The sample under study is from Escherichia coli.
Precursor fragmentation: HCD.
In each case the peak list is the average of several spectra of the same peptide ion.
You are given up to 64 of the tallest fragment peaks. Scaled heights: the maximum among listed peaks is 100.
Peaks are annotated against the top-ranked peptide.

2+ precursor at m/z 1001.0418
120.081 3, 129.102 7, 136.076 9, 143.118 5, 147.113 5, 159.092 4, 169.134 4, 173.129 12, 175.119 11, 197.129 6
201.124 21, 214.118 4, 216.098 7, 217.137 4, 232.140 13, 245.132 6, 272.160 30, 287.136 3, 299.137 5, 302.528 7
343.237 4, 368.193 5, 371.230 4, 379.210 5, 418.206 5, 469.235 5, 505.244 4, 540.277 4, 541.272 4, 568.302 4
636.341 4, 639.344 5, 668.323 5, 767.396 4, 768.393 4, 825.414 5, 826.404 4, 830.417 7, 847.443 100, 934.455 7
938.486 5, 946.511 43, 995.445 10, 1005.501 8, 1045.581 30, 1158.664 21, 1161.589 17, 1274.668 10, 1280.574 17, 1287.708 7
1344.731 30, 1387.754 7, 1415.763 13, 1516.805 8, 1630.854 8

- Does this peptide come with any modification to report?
  Negative.

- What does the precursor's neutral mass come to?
  2000.069 Da, found by subtracting 1.00728 from the m/z and multiplying the difference by 2.

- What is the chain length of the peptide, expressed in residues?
  The peptide has 20 residues.

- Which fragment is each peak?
  175.119 y1 | 379.210 y3 | 636.341 y6 | 847.443 y8 | 946.511 y9 | 1045.581 y10 | 1158.664 y11 | 1287.708 y12 | 1344.731 y13 | 1415.763 y14 | 1516.805 y15 | 1630.854 y16 | 201.124 b2 | 272.160 b3 | 371.230 b4 | 830.417 y8-NH3 | 639.344 b7-H2O | 825.414 b9-H2O | 173.129 a2 | 343.237 a4 | 169.134 int(VP-CO) | 197.129 int(VP) | 214.118 int(VN) | 216.098 int(NT) | 287.136 int(NTA) | 368.193 int(VPNG) | 469.235 int(PNGSI) | 120.081 imm. F | 826.404 b9-H2O 13C

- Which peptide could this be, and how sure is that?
  TVAVNTAGELVVPNGSIGFR
Confidence in the match: firm, 99%